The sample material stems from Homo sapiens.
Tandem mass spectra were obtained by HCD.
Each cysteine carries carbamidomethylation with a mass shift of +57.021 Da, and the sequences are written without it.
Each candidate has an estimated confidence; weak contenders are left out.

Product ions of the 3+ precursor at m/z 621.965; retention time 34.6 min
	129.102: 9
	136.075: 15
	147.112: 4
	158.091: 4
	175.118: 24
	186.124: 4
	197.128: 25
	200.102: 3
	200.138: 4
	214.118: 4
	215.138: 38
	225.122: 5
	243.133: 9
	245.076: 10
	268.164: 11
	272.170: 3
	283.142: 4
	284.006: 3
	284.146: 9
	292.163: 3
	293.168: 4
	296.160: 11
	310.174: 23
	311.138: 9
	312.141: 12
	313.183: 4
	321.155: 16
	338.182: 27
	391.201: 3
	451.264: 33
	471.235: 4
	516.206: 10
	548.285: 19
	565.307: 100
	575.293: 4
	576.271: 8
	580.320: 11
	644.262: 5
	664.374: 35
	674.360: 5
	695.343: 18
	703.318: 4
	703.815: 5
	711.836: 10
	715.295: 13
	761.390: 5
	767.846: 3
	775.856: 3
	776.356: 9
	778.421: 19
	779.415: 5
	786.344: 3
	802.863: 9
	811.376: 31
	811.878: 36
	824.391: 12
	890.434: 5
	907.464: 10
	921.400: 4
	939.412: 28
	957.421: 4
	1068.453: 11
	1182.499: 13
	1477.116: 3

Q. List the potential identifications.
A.
1. ELAQRDEDENVNIYR | almost certain

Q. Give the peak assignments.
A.
y4 565.307
a2 215.138
y13++ iso1 811.878
y5 664.374
y3 451.264
y13++ 811.376
b8-H2O 939.412
y2 338.182
y1 175.118
y6 778.421
y4-NH3 548.285
b6-H2O 695.343
y2-NH3 321.155
imm. Y 136.075
b10-H2O 1182.499
b7-H2O 824.391
b3-H2O 296.160
b9-H2O 1068.453
b5-H2O 580.320
y11++ 711.836
y7 907.464
int RDED 516.206
int DE 245.076
y13-NH3++ 802.863
b2 243.133
y9++ 576.271
y7-NH3 890.434
y6-NH3 761.390
b2-H2O 225.122
y11-NH3++ iso1 703.815
b8 957.421
int NV 214.118
int LAQ 313.183
y11-NH3++ 703.318
int NV-CO 186.124
y1-NH3 158.091
y12++ 775.856
int AQ 200.102

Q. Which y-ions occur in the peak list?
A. y1, y2, y3, y4, y5, y6, y7, y9, y11, y12 and y13.

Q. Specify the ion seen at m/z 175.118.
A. The identity of the m/z 175.118 peak is y1: the last residue (R), charge 1+.

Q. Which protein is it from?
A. EEF1A lysine methyltransferase 3 (EEF1AKMT3, Q96AZ1), residues 203 to 217.

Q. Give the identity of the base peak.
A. m/z 565.307 = y4; the last 4 residues (NIYR), charge 1+.